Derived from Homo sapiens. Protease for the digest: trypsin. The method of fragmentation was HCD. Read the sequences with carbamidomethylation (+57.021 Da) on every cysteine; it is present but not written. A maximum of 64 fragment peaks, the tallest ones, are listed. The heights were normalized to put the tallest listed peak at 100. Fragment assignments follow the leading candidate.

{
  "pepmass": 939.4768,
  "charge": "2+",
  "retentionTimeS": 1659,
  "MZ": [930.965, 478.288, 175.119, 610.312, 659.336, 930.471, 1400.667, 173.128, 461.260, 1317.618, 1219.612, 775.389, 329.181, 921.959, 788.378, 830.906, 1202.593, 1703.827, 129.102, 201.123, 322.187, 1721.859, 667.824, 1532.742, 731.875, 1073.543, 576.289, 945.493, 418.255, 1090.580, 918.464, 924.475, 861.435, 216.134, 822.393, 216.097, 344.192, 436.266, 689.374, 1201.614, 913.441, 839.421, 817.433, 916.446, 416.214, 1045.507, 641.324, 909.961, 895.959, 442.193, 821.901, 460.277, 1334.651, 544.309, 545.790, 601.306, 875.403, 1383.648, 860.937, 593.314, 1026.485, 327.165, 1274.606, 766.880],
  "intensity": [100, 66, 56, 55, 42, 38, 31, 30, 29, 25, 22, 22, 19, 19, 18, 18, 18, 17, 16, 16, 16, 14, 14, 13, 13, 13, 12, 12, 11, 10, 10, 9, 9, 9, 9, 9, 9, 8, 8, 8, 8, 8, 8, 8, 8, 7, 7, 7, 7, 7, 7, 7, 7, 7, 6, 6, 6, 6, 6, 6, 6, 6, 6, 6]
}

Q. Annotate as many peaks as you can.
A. 173.128 [a2], 175.119 [y1], 201.123 [b2], 216.097 [internal QS], 216.134 [internal SK], 329.181 [b3], 344.192 [internal QSK], 416.214 [b4], 460.277 [y3-H2O], 461.260 [y3-NH3], 478.288 [y3], 544.309 [b5], 545.790 [y8++], 576.289 [y4-NH3], 593.314 [y4], 601.306 [y9-H2O++], 610.312 [y9++], 641.324 [b6-H2O], 659.336 [b6], 667.824 [y10++], 689.374 [y5-NH3], 731.875 [y11++], 766.880 [y12-NH3++], 775.389 [y12++], 788.378 [b7], 817.433 [y6-NH3], 830.906 [y13-NH3++], 839.421 [y13++], 895.959 [y14++], 916.446 [b8], 930.471 [precursor-H2O++], 930.965 [precursor-NH3++], 945.493 [y7-NH3], 1026.485 [b9-H2O], 1073.543 [y8-NH3], 1090.580 [y8], 1201.614 [y9-H2O], 1202.593 [y9-NH3], 1219.612 [y9], 1317.618 [y10-NH3], 1334.651 [y10], 1383.648 [b12-NH3], 1400.667 [b12], 1532.742 [y12-NH3], 1703.827 [b14]

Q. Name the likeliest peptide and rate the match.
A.
#1 SLQSKDEQQQLDFRR | 0.99